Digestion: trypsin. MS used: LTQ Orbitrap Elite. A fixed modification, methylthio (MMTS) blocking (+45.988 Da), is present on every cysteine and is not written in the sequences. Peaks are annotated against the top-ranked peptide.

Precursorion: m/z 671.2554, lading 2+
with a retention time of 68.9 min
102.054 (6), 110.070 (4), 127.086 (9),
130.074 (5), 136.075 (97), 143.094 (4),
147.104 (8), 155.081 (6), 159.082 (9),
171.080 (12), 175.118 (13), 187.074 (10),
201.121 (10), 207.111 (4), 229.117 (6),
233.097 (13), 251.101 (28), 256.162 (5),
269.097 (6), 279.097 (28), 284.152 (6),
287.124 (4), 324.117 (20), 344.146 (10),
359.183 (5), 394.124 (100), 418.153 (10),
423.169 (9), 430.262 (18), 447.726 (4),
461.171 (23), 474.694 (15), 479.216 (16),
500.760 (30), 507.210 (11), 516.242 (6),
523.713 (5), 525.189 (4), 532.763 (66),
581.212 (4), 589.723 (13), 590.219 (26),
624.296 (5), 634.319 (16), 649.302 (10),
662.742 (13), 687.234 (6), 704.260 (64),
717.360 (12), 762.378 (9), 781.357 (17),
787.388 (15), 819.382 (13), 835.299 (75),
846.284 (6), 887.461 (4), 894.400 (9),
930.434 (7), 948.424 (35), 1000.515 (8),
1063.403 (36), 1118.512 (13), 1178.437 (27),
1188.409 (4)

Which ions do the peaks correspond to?
- y1 +R, 175.118
- y2 +C, 324.117
- y3 +H, 461.171
- y4 +E, 590.219
- y5 +N, 704.260
- y6 +M, 835.299
- y6++, 418.153
- y7++ +L, 474.694
- y8 +D, 1063.403
- y9 +D, 1178.437
- y9++, 589.723
- b2 +YD, 279.097
- b3 +D, 394.124
- b4 +L, 507.210
- y5-NH3, 687.234
- y9-NH3++, 581.212
- a2, 251.101
- a4, 479.216
- prec-NH3++, 662.742
- DL-CO internal, 201.121
- DL internal, 229.117
- DDL internal, 344.146
- imm. E, 102.054
- imm. H, 110.070
- imm. Y, 136.075

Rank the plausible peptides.
YDDLMNEHCR
Conf.: 0.99

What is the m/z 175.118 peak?
The m/z 175.118 peak is y1, meaning the last residue (R), charge 1+.

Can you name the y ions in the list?
y1, y2, y3, y4, y5, y6, y7, y8 and y9.

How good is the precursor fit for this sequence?
The m/z should be 671.2547 in theory, so the error is +1.1 ppm.

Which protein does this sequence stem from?
ShKT domain-containing protein (HPBE_LOCUS22048, A0A3P8D883), residues 76 to 85.